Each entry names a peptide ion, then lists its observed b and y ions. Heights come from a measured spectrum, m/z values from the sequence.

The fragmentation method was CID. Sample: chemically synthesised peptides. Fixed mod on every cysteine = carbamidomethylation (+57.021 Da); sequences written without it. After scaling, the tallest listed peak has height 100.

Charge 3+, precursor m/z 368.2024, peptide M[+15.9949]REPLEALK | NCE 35
147.113 5 y1
152.576 1 b2^2
166.121 1 y3^2
217.097 4 b3^2
230.642 3 y4^2
260.197 6 y2
265.623 20 b4^2
287.184 1 y5^2
304.144 2 b2
322.165 38 b5^2
331.234 31 y3
335.710 14 y6^2
386.687 16 b6^2
422.205 8 b7^2
433.186 11 b3
460.277 100 y4
478.282 5 y8^2
478.747 5 b8^2
530.239 26 b4
573.361 4 y5
643.323 7 b5
670.413 3 y6
772.366 1 b6
799.456 1 y7
843.403 1 b7

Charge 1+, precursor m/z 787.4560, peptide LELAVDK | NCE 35
243.134 14 b2
262.140 15 y2
356.218 27 b3
361.208 27 y3
427.255 29 b4
432.245 27 y4
526.324 27 b5
545.329 100 y5
641.350 43 b6
674.372 12 y6

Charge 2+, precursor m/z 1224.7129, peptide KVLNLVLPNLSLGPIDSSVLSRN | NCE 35
341.255 1 b3
376.194 1 y3
455.298 1 b4
489.278 2 y4
568.382 4 b5
588.346 1 y5
596.377 1 b11^2
629.344 1 y12^2
667.450 12 b6
675.378 1 y6
681.429 3 b13^2
729.402 1 y14^2
762.410 36 y7
780.534 39 b7
786.423 1 y15^2
786.498 1 b15^2
834.949 2 y16^2
877.437 7 y8
877.587 7 b8
887.527 1 b17^2
891.491 1 y17^2
980.578 1 b19^2
990.521 1 y9
991.630 2 b9
997.568 1 y19^2
1054.589 3 y20^2
1080.635 2 b21^2
1087.574 11 y10
1104.714 10 b10
1111.131 2 y21^2
1144.596 25 y11
1158.686 12 b22^2
1160.665 3 y22^2
1191.746 11 b11
1257.680 8 y12
1304.830 12 b12
1344.712 16 y13
1361.851 5 b13
1457.796 6 y14
1458.904 1 b14
1571.839 7 y15
1571.988 7 b15
1668.891 100 y16
1687.015 22 b16
1774.047 1 b17
1781.976 31 y17
1861.079 1 b18
1881.044 8 y18
1960.148 2 b19
1994.128 2 y19

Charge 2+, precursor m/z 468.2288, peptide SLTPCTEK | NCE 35
147.113 1 y1
201.123 28 b2
269.121 1 y4^2
276.155 1 y2
302.171 33 b3
317.647 1 y5^2
368.171 20 y6^2
377.203 1 y3
399.224 1 b4
424.713 1 y7^2
537.234 1 y4
559.254 1 b5
634.286 75 y5
660.302 1 b6
735.334 100 y6
789.345 2 b7
848.418 1 y7

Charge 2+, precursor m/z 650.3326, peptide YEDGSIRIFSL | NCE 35
219.134 27 y2
293.113 37 b2
318.197 1 y5^2
366.202 13 y3
408.140 16 b3
411.193 1 b7^2
418.255 1 y7^2
465.162 4 b4
467.735 3 b8^2
479.286 6 y4
504.280 2 y9^2
541.269 20 b9^2
552.194 7 b5
568.801 4 y10^2
584.785 35 b10^2
635.388 44 y5
665.278 4 b6
748.472 28 y6
821.379 30 b7
835.504 12 y7
892.525 28 y8
934.463 45 b8
1007.552 100 y9
1081.531 85 b9
1136.595 4 y10
1168.563 6 b10

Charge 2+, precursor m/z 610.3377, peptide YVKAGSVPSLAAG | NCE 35
218.114 2 y3
263.139 6 b2
331.198 2 y4
353.200 1 b7^2
391.234 3 b3
418.230 4 y5
445.243 1 b9^2
462.271 4 b4
479.272 5 y11^2
501.785 6 b10^2
515.282 100 y6
519.293 4 b5
528.806 17 y12^2
537.303 31 b11^2
572.822 30 b12^2
614.351 1 y7
701.383 2 y8
705.393 96 b7
758.404 4 y9
802.446 3 b8
829.441 12 y10
889.478 3 b9
957.536 25 y11
1002.562 12 b10
1056.605 3 y12
1073.599 13 b11
1144.636 1 b12

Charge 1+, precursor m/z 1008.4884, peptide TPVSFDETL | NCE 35
298.176 6 b3
362.192 1 y3
385.208 10 b4
477.219 2 y4
532.277 19 b5
624.288 6 y5
647.304 89 b6
711.320 37 y6
776.346 100 b7
810.388 10 y7
877.394 83 b8
907.441 13 y8

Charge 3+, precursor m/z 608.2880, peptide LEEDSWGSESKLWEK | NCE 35
243.134 8 b2
276.155 1 y2
288.163 1 y4^2
372.177 1 b3
395.727 1 y6^2
460.248 1 y7^2
462.235 1 y3
487.203 1 b4
503.764 1 y8^2
532.275 3 y9^2
574.235 1 b5
575.319 1 y4
625.314 1 y10^2
668.830 6 y11^2
703.414 1 y5
726.344 11 y12^2
760.315 1 b6
774.354 1 b13^2
790.865 100 y13^2
817.336 1 b7
838.876 1 b14^2
855.386 21 y14^2
904.368 1 b8
919.488 1 y7
1006.520 1 y8
1033.411 1 b9
1063.542 1 y9
1120.443 1 b10
1248.538 1 b11
1249.621 1 y10
1361.622 1 b12

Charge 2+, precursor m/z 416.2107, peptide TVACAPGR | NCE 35
175.119 10 y1
200.619 2 y4^2
201.123 47 b2
232.140 7 y2
272.160 10 b3
280.634 1 y5^2
316.153 30 y6^2
329.193 10 y3
365.687 5 y7^2
400.230 37 y4
432.191 10 b4
503.228 11 b5
560.261 17 y5
631.298 100 y6
657.302 3 b7
730.366 2 y7

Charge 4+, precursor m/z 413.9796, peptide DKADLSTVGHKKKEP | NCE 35
116.071 1 y1
158.087 1 b3^2
187.108 2 y3^2
210.471 1 y5^3
215.600 1 b4^2
244.129 2 b2
245.113 1 y2
251.155 1 y4^2
256.157 1 y6^3
272.142 4 b5^2
275.164 1 y7^3
308.187 6 y8^3
315.658 20 b6^2
341.870 27 y9^3
342.173 27 b10^3
366.182 2 b7^2
370.880 46 y10^3
373.208 4 y3
383.732 4 y6^2
384.872 3 b11^3
408.575 1 y11^3
430.193 29 b4
444.227 1 b9^2
446.917 1 y12^3
461.777 45 y8^2
470.268 9 b13^3
470.596 9 y13^3
501.303 11 y4
512.301 92 y9^2
513.283 100 b14^3
513.295 100 y14^3
543.277 32 b5
555.817 32 y10^2
612.359 7 y11^2
629.398 3 y5
630.309 7 b6
640.852 1 b12^2
669.872 1 y12^2
705.391 1 y13^2
731.357 3 b7
766.457 1 y6
769.420 1 b14^2
769.438 1 y14^2
823.478 1 y7
830.425 1 b8
922.547 1 y8
1023.595 1 y9

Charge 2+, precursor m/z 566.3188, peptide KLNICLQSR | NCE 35
175.119 2 y1
235.160 1 b4^2
242.186 7 b2
252.150 1 y4^2
262.151 6 y2
315.176 1 b5^2
332.166 1 y5^2
356.229 4 b3
371.718 1 b6^2
388.708 3 y6^2
390.210 10 y3
469.313 8 b4
479.263 1 b8^2
502.271 6 y8^2
503.294 16 y4
629.344 4 b5
663.324 74 y5
742.428 5 b6
776.408 38 y6
870.487 4 b7
890.451 100 y7
957.519 3 b8
1003.535 62 y8

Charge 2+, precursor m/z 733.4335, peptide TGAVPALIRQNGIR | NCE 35
230.114 28 b3
288.203 3 y2
329.182 11 b4
345.224 7 y3
426.235 8 b5
440.274 6 b9^2
459.267 11 y4
485.301 7 y8^2
497.272 15 b6
504.303 21 b10^2
520.820 4 y9^2
561.325 65 b11^2
569.346 83 y10^2
587.326 30 y5
589.836 5 b12^2
610.356 32 b7
618.880 25 y11^2
646.378 7 b13^2
654.399 9 y12^2
682.910 18 y13^2
743.427 3 y6
856.511 6 y7
879.541 16 b9
969.595 4 y8
1007.600 10 b10
1040.632 3 y9
1121.643 100 b11
1137.685 50 y10
1178.664 5 b12
1236.754 3 y11
1291.748 59 b13
1364.812 1 y13

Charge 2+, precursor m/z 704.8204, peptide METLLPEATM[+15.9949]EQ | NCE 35
261.090 1 b2
276.119 1 y2
362.138 2 b3
423.154 2 y3
475.222 6 b4
524.202 8 y4
588.306 56 b5
595.239 5 y5
685.359 4 b6
724.282 1 y6
814.401 3 b7
821.335 100 y7
885.439 8 b8
934.419 8 y8
986.486 2 b9
1047.503 1 y9
1133.522 1 b10
1148.550 1 y10
1262.564 2 b11

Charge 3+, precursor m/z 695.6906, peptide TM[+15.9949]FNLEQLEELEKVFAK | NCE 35
218.150 1 y2
249.090 3 b2
296.694 1 y5^2
361.216 1 y6^2
365.218 1 y3
396.159 1 b3
417.758 1 y7^2
464.287 1 y4
482.279 1 y8^2
510.202 1 b4
546.800 1 y9^2
592.382 1 y5
603.342 1 y10^2
623.286 2 b5
667.372 3 y11^2
721.424 1 y6
731.893 9 y12^2
752.328 1 b6
788.435 6 y13^2
834.508 1 y7
860.927 1 b14^2
880.387 1 b7
918.991 100 y15^2
963.551 1 y8
969.979 1 b16^2
992.508 3 y16^2
993.471 1 b8
1092.594 1 y9
1122.514 1 b9
1205.678 1 y10
1251.556 1 b10
1333.736 1 y11
1462.779 1 y12
1493.683 1 b12